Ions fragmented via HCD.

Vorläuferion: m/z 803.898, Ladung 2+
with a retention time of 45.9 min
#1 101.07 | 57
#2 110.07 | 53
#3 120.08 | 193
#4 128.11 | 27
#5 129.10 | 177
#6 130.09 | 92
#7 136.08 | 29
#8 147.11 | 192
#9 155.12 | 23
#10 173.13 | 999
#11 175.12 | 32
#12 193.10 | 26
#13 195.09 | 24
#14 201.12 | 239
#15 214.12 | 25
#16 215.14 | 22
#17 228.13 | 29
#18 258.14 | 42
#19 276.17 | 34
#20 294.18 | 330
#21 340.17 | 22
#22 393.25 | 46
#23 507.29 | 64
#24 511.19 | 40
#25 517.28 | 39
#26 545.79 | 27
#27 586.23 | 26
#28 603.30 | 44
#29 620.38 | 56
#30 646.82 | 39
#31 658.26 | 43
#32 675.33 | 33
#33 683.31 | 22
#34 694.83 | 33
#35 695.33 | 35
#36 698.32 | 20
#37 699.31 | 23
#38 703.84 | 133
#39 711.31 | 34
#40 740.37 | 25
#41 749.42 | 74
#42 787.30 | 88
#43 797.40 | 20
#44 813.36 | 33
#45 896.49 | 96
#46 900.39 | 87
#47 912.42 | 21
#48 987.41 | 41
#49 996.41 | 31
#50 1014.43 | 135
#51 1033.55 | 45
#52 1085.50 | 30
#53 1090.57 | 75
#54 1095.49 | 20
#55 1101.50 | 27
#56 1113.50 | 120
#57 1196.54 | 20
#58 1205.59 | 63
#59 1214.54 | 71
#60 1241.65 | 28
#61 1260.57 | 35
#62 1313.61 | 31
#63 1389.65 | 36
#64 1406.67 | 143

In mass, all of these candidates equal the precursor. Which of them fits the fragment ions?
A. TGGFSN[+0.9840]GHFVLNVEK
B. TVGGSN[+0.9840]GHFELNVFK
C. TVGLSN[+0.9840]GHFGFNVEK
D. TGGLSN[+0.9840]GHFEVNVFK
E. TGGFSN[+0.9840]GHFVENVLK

Answer: B
b and y ions matched in the spectrum: 1 for A, 23 for B, 6 for C, 6 for D and 1 for E.

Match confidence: 0.99
Annotation: imm H = 110.07; imm F = 120.08; y_1-H2O = 129.10; y_1-NH3 = 130.09; y_1 = 147.11; a_2 = 173.13; GH internal = 195.09; b_2 = 201.12; NV internal = 214.12; LN internal = 228.13; b_3 = 258.14; y_2-H2O = 276.17; y_2 = 294.18; y_3 = 393.25; y_4 = 507.29; y_8++ = 517.28; y_9++ = 545.79; y_10++ = 603.30; y_5 = 620.38; y_11++ = 646.82; y_12++ = 675.33; a_8 = 683.31; y_13-H2O++ = 694.83; y_13-H2O++ iso1 = 695.33; y_13++ = 703.84; b_8 = 711.31; y_6 = 749.42; y_7 = 896.49; b_10 = 987.41; y_8 = 1033.55; y_9 = 1090.57; b_12-H2O = 1196.54; y_10 = 1205.59; b_12 = 1214.54; b_13 = 1313.61; y_13-NH3 = 1389.65; y_13 = 1406.67